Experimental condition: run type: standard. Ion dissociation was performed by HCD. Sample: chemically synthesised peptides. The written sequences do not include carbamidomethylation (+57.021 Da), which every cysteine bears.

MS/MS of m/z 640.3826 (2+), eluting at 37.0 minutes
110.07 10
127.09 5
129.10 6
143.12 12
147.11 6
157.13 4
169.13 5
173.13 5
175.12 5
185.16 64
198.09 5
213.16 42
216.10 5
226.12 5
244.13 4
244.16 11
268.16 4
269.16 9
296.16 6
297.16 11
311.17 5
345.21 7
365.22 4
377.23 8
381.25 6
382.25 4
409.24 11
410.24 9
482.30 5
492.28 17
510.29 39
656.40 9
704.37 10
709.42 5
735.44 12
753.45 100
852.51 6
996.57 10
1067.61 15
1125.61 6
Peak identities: 147.11: y1 | 244.16: y2 | 345.21: y3 | 656.40: y6 | 753.45: y7 | 377.23: y7^2 | 852.51: y8 | 996.57: y10 | 1067.61: y11 | 213.16: b2 | 129.10: y1-H2O | 735.44: y7-H2O | 410.24: b5-H2O | 185.16: a2 | 198.09: internal-AGS-H2O | 216.10: internal-AGS | 226.12: internal-GSV-H2O | 244.13: internal-GSV | 296.16: internal-PPT | 409.24: internal-PPTL | 510.29: internal-PPTLT
Leading candidate: VLAGSVPPTLTPK
Confidence: 0.99
Calculated mass: 1278.7547 Da
Precursor error: -3.2 ppm
Backbone bonds with an ion: 8 of 12